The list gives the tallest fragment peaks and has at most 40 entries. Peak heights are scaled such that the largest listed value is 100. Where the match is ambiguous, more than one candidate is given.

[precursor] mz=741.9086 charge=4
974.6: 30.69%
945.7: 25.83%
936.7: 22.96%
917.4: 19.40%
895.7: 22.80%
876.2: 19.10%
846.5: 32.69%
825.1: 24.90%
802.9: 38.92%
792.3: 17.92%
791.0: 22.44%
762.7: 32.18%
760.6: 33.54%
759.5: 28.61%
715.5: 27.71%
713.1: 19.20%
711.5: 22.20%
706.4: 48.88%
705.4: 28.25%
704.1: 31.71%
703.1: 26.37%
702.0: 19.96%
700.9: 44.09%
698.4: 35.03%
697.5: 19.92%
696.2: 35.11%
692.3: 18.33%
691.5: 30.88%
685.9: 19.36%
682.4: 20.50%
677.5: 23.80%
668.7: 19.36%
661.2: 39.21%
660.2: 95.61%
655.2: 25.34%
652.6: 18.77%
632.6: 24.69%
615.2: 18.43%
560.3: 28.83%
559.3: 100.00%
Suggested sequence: ALHQQVDSLTK[Carbamidomethyl]QIEKLTGASVTPISSR
Confidence in the match: 30%
Alternative assignments: ALH[Carbamidomethyl]QQVDSLTKQIEKLTGASVTPISSR - 10%; ALHQQVDSLTKQIE[Carbamidomethyl]KLTGASVTPISSR - 10%; [Carbamidomethyl]-ALHQQVDSLTKQIEKLTGASVTPISSR - 10%; another sequence or form - 40%
Observed mass: 2963.605 Da
Matched peaks for the leading candidate:
y5	559.3
y6	660.2
y6 isotope	661.2
b6	677.5
y19^3+	696.2
b12^2+	704.1
y7	759.5
b13^2+	760.6
b22^3+	802.9
b14^2+	825.1
y8	846.5
y9	917.4
y17^2+ or b16-18^2+	936.7
b16^2+	945.7
y10	974.6

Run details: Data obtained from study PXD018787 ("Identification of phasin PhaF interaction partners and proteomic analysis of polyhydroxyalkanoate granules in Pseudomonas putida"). Source organism: Pseudomonas putida KT2440. The study identifies proteins interacting with the PHA granule phasin PhaF in Pseudomonas putida KT2440 by His6-PhaF pull-down compared with no-bait controls on Ni-Sepharose. Separately, the PHA granule-associated proteome was determined using granules isolated by glycerol or sucrose gradient methods from cells grown under nitrogen-limited, PHA-accumulating conditions. The peptides result from digestion with trypsin. Instrument and fragmentation method: LTQ Orbitrap Velos, CID. Fragment tolerance: 0.5 m/z.